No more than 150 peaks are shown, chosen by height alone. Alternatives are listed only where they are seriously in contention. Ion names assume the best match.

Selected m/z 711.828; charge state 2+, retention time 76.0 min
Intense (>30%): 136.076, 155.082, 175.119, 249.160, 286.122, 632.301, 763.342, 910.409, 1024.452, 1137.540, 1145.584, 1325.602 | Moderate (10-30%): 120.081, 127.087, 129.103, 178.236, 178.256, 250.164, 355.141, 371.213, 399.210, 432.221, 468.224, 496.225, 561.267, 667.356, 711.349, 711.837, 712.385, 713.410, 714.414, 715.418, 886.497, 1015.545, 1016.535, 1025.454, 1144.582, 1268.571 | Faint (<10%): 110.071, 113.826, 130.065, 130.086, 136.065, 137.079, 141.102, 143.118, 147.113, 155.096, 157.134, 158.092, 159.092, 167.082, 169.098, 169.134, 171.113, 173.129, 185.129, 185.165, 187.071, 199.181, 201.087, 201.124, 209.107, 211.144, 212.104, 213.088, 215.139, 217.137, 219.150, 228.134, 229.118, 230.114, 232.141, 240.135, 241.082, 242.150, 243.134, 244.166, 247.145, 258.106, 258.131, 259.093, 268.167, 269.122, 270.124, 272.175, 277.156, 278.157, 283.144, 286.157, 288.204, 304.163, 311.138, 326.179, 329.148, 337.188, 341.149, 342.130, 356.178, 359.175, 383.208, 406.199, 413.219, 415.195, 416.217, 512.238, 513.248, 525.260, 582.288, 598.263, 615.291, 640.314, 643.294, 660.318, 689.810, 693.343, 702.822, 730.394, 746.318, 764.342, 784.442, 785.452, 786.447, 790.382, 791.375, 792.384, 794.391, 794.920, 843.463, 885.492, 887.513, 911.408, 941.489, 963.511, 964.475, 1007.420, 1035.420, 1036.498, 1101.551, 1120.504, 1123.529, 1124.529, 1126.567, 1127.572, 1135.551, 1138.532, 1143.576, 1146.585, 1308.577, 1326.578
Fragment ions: 175.119 y1, 304.163 y2, 432.221 y3, 561.267 y4, 632.301 y5, 763.342 y6, 910.409 y7, 1024.452 y8, 1137.540 y9, 1268.571 y10, 1325.602 y11, 155.082 b2, 286.122 b3, 399.210 b4, 513.248 b5, 660.318 b6, 158.092 y1-NH3, 415.195 y3-NH3, 746.318 y6-NH3, 1007.420 y8-NH3, 1120.504 y9-NH3, 1308.577 y11-NH3, 496.225 b5-NH3, 643.294 b6-NH3, 127.087 a2, 258.131 a3, 371.213 a4, 702.822 parent-H2O²⁺, 201.087 int(AE), 228.134 int(LN), 311.138 int(AEQ-H2O), 329.148 int(AEQ), 359.175 int(MLN), 120.081 imm(F), 764.342 y6 iso1, 911.408 y7 iso1, 1025.454 y8 iso1
Interpretation: PGMLNFMAEQER [very strong]
Modified residues: none; Chemical formula: C60H95N17O19S2; Share of listed intensity explained: 47%; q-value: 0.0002; Order taken from the database: none

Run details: The sample is from Moorella thermoacetica ATCC 39073. The sample: strain: ATCC 39073. The protease used was trypsin. Instrument: Orbitrap Fusion Lumos, HCD.